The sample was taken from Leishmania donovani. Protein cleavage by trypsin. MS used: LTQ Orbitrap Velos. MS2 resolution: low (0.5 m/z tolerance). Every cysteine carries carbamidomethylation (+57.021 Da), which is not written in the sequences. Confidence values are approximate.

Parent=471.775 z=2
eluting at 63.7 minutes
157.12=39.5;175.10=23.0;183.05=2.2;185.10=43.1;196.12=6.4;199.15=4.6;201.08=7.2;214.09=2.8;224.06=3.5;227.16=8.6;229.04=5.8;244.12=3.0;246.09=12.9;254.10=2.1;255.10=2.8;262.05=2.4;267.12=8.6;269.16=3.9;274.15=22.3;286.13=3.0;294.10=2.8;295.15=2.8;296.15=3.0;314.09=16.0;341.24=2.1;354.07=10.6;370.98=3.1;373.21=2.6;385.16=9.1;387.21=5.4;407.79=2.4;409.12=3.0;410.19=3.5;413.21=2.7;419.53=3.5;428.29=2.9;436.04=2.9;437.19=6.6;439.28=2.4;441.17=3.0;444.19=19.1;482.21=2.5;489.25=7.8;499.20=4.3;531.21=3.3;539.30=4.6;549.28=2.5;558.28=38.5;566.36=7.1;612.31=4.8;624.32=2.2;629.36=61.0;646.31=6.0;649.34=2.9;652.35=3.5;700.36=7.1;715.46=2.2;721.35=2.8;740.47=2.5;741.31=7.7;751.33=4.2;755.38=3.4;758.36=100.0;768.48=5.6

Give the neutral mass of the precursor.
941.535 Da, calculated as (m/z − 1.00728) × 2.

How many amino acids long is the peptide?
It contains 9 residues.

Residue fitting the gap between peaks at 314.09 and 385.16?
The gap amounts to 71.07; the matching residue is alanine (A) at residue mass 71.04.

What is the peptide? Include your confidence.
ALEANGLVR, probability 0.99

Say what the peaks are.
y1 = 175.10 | y2 = 274.15 | y3 = 387.21 | y4 = 444.19 | y5 = 558.28 | y6 = 629.36 | y7 = 758.36 | b2 = 185.10 | b3 = 314.09 | b4 = 385.16 | b5 = 499.20 | b8 = 768.48 | y6-NH3 = 612.31 | y7-NH3 = 741.31 | b3-H2O = 296.15 | b5-NH3 = 482.21 | b6-NH3 = 539.30 | b7-NH3 = 652.35 | b8-NH3 = 751.33 | a2 = 157.12 | a3 = 286.13